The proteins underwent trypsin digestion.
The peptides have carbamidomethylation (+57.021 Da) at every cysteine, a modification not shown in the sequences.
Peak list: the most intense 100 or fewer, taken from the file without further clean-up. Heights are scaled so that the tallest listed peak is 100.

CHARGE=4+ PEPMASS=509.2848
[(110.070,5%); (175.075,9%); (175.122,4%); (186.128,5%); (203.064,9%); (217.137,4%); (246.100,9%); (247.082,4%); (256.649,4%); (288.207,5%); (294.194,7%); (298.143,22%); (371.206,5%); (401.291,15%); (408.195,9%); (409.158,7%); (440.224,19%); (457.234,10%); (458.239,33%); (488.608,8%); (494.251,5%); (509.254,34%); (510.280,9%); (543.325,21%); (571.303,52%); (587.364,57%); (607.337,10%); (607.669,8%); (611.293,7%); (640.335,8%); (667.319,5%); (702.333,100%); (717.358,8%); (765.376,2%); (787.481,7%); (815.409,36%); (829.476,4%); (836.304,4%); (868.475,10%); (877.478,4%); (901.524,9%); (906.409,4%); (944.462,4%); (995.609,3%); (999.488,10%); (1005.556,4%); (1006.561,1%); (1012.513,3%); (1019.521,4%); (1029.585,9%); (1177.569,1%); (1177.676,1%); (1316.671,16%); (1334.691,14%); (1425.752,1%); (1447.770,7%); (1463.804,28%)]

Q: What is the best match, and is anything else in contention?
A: RDVSLPSLHQNSLWLLR, 0.99

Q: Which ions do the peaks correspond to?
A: 175.12 = y1, 288.21 = y2, 401.29 = y3, 587.36 = y4, 787.48 = y6, 901.52 = y7, 1029.59 = y8, 1463.80 = y12, 488.61 = y12^3, 371.21 = b3, 458.24 = b4, 868.48 = b8, 1005.56 = b9, 1334.69 = b12, 1447.77 = b13, 440.22 = b4-H2O, 1316.67 = b12-H2O, 110.07 = immonium H, 1006.56 = b9 13C